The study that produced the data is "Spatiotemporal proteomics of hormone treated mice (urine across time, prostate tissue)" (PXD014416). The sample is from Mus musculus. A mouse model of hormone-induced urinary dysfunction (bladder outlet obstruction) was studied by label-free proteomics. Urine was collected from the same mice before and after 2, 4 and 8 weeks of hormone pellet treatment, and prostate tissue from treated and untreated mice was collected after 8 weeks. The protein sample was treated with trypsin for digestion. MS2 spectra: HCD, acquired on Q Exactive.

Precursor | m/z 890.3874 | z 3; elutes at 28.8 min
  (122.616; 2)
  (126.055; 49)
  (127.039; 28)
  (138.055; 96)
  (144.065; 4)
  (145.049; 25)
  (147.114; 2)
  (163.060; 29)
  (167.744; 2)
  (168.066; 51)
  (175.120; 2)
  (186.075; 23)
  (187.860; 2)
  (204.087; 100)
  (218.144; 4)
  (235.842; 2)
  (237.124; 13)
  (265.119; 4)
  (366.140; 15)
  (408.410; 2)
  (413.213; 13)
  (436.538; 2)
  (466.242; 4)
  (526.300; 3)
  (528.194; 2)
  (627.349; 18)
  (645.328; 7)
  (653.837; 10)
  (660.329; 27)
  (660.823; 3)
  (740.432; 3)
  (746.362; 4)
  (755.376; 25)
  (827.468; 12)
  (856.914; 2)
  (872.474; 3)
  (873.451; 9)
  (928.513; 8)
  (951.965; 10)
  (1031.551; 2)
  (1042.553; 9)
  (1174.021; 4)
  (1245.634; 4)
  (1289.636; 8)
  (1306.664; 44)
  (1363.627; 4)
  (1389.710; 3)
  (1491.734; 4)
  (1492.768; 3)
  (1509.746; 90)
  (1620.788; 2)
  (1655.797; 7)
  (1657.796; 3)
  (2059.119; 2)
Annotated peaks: [(138.055, "oxonium HexNAc fragment"), (144.065, "oxonium HexNAc fragment"), (147.114, "y(1)"), (168.066, "oxonium HexNAc-2H2O"), (186.075, "oxonium HexNAc-H2O"), (204.087, "oxonium HexNAc"), (237.124, "a(2)"), (265.119, "b(2)"), (366.140, "oxonium HexHexNAc"), (413.213, "y(3)"), (526.300, "y(4)"), (528.194, "oxonium Hex2HexNAc"), (627.349, "y(5)"), (653.837, "Y0 2+"), (740.432, "y(6)"), (755.376, "Y1 2+"), (827.468, "y(7)"), (856.914, "Y2 2+"), (928.513, "y(8)"), (1042.553, "y(9)"), (1306.664, "Y0"), (1509.746, "Y1"), (1655.797, "Y1+Fuc")]
Call: TYN[+1362.4808]TSITIHEK, probability 0.90
PTMs: an N-glycan of composition HexNAc2Hex5Fuc1 on N3; Formula: C109H177N17O59; Calculated monoisotopic mass: 2668.1373 Da; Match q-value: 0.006; Protein: Mucin-2 (Fcgbpl1, E9PVG8); Protein positions: 1318-1328